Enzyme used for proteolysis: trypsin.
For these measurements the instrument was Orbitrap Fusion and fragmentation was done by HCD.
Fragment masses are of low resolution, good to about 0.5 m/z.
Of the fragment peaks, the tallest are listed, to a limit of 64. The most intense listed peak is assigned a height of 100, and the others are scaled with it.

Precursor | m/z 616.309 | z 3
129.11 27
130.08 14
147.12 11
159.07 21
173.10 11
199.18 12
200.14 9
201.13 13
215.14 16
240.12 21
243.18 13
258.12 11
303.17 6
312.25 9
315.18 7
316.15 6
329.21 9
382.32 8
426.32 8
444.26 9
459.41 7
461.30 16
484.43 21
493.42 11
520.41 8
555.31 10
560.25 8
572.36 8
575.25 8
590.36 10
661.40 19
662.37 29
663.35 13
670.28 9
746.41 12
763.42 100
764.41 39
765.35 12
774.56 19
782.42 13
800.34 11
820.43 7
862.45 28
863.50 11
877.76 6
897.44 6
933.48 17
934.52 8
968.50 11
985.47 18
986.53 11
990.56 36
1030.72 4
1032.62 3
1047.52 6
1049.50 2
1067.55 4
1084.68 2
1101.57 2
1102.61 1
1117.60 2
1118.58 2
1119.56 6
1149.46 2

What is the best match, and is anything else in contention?
EKWENLNAVTSNWQK (prob. 0.99)

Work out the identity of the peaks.
y1	147.12
y3	461.30
y4	575.25
y5	662.37
y6	763.42
y6^2+	382.32
y7	862.45
y8	933.48
y9	1047.52
b2	258.12
b3	444.26
b6	800.34
b8	985.47
b8^2+	493.42
b9	1084.68
y1-18	129.11
y6-17	746.41
b2-18	240.12
b3-18	426.32
b4-18	555.31
b5-17	670.28
b6-18	782.42
b7-17	897.44
b8-17	968.50
b8-18^2+	484.43
b9-17	1067.55
immonium W	159.07
y5 isotope	663.35
y6 isotope	764.41
y7 isotope	863.50
y8 isotope	934.52
b8 isotope	986.53

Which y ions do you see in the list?
y1, y3, y4, y5, y6, y7, y8 and y9.

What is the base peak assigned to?
Ion: y6. m/z: 763.42. Corresponds to the last 6 residues (TSNWQK), charge 1+.

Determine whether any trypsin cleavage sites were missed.
1, on the C-terminal side of K2.